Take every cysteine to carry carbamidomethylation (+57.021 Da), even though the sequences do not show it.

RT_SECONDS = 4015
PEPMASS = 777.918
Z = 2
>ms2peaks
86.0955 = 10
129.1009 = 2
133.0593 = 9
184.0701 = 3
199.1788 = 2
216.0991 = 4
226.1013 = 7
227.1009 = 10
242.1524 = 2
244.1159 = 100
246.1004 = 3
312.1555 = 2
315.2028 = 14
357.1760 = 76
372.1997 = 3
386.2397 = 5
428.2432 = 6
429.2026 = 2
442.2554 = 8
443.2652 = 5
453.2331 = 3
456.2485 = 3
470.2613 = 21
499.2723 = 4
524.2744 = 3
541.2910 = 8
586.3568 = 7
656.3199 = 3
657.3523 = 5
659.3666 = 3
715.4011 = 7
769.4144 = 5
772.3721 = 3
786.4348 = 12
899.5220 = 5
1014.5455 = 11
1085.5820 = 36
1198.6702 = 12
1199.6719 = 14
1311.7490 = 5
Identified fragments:
357.18: b3
1085.58: y11
470.26: b4
1199.67: y12 isotope
315.20: y3
786.43: y8
1198.67: y12
1014.55: y10
86.10: Imm-L/I
541.29: b5
715.40: y7
586.36: y6
1311.75: y13
386.24: y4
899.52: y9
769.41: b7
216.10: a2
453.23: b4-17
524.27: b5-17
656.32: b6
129.10: y1-18
Candidate peptides:
* DQLIADIAESIAAPK: very high, 99%
Modified residues: none
Matched intensity: 59%
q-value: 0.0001

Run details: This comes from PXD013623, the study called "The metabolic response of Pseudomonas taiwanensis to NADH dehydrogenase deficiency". The sample originates from Pseudomonas taiwanensis. The study tests whether the three respiratory-chain NADH dehydrogenases of the obligate aerobe Pseudomonas taiwanensis are essential, and how knocking out their genes affects physiology and metabolism. Proteomes of wild type and knockout strains were sampled at early, mid and late exponential growth. Cells sampled at OD600 0.5, 2.5 and after glucose depletion; proteins extracted from biomass and prepared for shotgun proteomics by a published protocol; LC-MS on an Agilent 6550 iFunnel Q-TOF. Conditions of this sample: strain: VLB120; material: cells. The peptides result from digestion with trypsin. Instrument for these spectra: 6550 iFunnel Q-TOF LC/MS.